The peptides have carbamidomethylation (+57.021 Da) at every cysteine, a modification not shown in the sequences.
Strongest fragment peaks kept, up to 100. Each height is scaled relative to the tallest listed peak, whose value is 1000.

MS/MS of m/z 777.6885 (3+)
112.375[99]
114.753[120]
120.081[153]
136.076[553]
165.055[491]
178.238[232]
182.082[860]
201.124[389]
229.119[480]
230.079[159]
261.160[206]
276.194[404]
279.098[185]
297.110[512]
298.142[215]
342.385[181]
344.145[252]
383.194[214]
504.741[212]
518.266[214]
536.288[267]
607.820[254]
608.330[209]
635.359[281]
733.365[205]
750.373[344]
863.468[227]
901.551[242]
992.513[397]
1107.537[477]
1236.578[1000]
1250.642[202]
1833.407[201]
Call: VDLAHVDLEDELDNIDLDDY - good
Molecular formula: C100H151N23O41; Mass error: -0.0 ppm; Share of listed intensity explained: 61%; Cleavages seen: 9 of 19; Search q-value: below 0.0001; Source protein: Eukaryotic peptide chain release factor subunit 1 (erfa-1, O16520); Residues: 424-443; Organism: Caenorhabditis elegans; Neutral mass: 2330.044 Da; Order taken from the database: V1-H5, L12-D18
Ions assigned: 136.08 is Imm-Y | 182.08 is y1 | 201.12 is int(DL-28) | 229.12 is int(DL) | 230.08 is int(DN) | 279.10 is y2-18 | 297.11 is y2 | 518.27 is b5-18 | 536.29 is b5 | 635.36 is b6 | 750.37 is b7 | 863.47 is b8 | 992.51 is b9 | 1107.54 is b10 | 1236.58 is b11

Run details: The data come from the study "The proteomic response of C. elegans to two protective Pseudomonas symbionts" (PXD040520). The biological source of the sample is Caenorhabditis elegans. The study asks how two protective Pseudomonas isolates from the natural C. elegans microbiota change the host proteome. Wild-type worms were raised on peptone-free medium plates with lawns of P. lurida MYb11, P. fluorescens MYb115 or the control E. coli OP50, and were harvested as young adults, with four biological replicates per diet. Recorded for this sample: material: whole body; genotype: wild type; treatment: Pseudomonas lurida MYb11; time: 12 h post L4 (young adult); medium: peptone-free medium plates. Proteins were cut into peptides with trypsin. How were the spectra acquired? On Orbitrap Fusion Lumos, using HCD.